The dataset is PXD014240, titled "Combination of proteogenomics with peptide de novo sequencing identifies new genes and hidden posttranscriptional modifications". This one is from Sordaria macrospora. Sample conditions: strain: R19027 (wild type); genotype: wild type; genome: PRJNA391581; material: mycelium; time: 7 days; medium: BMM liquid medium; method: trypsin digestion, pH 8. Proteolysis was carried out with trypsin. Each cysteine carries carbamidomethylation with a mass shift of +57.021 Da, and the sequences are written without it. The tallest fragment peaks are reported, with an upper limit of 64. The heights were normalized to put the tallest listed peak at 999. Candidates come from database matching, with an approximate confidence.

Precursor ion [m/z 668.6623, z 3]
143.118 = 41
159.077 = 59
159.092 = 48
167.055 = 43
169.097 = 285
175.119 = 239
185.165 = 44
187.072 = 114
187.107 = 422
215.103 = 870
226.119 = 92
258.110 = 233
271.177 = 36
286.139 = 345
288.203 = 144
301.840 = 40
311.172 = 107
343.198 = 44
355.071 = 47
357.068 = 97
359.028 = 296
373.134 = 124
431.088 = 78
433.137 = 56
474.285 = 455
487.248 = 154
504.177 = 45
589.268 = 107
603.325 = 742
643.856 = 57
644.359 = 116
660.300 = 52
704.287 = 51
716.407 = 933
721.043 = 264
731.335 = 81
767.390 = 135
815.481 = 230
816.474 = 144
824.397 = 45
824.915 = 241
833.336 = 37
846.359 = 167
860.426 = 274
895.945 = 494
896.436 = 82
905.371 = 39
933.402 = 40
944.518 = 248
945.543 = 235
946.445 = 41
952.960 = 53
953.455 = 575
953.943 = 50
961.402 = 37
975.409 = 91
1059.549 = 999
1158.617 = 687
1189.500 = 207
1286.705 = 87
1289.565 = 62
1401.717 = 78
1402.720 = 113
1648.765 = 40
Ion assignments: 159.08 int. DA-CO, 159.09 imm. W, 175.12 y1, 187.07 int. DA, 187.11 a2, 215.10 b2, 258.11 int. DAA, 271.18 y2-NH3, 286.14 b3, 288.20 y2, 343.20 int. DKV, 373.13 int. DAAD, 433.14 int. ADMD, 474.29 y3, 603.33 y4, 643.86 y10++, 716.41 y5, 815.48 y6, 824.40 y13++, 846.36 b8, 944.52 y7, 952.96 y16++, 1059.55 y8, 1158.62 y9, 1189.50 b11, 1286.71 y10, 1401.72 y11, 1402.72 y11 M+1
Candidates, best first:
1. VDAADMDKVDEVIEWLR (prob. 99%)
Modifications: none; Theoretical neutral mass: 2002.9670 Da; Error: -1.0 ppm; Matched intensity: 63%; Bonds covered: 15 of 16; Protein's organism: Sordaria macrospora; Measured neutral mass: 2002.965 Da; Stretches of unproven order: D5-M6